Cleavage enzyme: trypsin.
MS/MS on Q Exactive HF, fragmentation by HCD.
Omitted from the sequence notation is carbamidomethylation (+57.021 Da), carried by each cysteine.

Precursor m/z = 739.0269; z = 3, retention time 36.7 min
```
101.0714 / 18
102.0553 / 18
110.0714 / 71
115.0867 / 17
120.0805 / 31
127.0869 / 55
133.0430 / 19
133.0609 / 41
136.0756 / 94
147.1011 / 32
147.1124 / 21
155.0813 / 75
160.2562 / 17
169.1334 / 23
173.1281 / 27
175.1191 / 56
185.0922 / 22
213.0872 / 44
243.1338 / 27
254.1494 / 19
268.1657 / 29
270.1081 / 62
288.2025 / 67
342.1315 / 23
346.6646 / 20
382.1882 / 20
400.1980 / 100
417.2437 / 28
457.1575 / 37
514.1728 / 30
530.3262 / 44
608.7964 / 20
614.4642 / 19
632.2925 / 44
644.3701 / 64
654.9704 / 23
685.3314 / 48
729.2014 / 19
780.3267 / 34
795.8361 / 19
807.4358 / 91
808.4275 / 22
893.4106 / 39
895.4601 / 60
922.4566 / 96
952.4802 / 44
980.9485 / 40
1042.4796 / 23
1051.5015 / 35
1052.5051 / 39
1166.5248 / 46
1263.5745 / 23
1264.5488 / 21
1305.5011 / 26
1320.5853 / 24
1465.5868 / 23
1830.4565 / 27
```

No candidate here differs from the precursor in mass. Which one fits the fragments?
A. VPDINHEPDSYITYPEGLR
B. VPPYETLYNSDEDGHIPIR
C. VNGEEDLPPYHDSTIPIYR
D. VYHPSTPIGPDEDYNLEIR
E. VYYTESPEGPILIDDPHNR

Best fit: D

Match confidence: 0.99
Peak annotations: {"102.06": "Imm-E", "110.07": "Imm-H", "127.09": "int(GP-CO)", "136.08": "Imm-Y", "155.08": "int(GP)", "175.12": "y_1", "185.09": "int(PS)", "213.09": "int(PD)", "243.13": "int(LE)", "268.17": "int(PIG)", "270.11": "int(GPD)", "288.20": "y_2", "382.19": "b_3-H2O", "400.20": "b_3", "417.24": "y_3", "457.16": "int(PDED)", "530.33": "y_4", "632.29": "y_10^2", "644.37": "y_5", "685.33": "b_6", "807.44": "y_6", "895.46": "b_8", "922.46": "y_7", "952.48": "b_9", "1051.50": "y_8", "1052.51": "y_8 isotope", "1166.52": "y_9", "1263.57": "y_10", "1320.59": "y_11"}